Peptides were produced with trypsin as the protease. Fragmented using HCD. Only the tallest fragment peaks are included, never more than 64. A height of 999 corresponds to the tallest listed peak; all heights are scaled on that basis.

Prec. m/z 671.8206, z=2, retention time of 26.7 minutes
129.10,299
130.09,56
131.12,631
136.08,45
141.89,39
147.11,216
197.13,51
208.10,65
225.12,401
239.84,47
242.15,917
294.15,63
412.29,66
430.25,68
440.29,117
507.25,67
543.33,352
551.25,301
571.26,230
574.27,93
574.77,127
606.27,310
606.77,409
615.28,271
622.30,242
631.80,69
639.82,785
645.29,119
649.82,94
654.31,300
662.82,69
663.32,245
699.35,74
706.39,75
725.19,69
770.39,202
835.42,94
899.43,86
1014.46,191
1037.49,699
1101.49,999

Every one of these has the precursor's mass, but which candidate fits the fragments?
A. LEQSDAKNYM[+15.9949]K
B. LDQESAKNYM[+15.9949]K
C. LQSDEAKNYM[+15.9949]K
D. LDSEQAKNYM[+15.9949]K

C, peptide LQSDEAKNYM[+15.9949]K.

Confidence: confident, 99%
Labelled peaks:
1101.49,y9
242.15,b2
639.82,prec-CH4SO^2
1037.49,y9-CH4SO
606.77,y10-NH3^2
225.12,b2-NH3
606.27,y10-H2O^2
551.25,y9^2
129.10,y1-H2O
615.28,y10^2
663.32,prec-NH3^2
571.26,y4
147.11,y1
770.39,y6
1014.46,y8
899.43,y7
706.39,y6-CH4SO
699.35,y5
662.82,prec-H2O^2
507.25,y4-CH4SO
294.15,y2
130.09,y1-NH3
136.08,immonium Y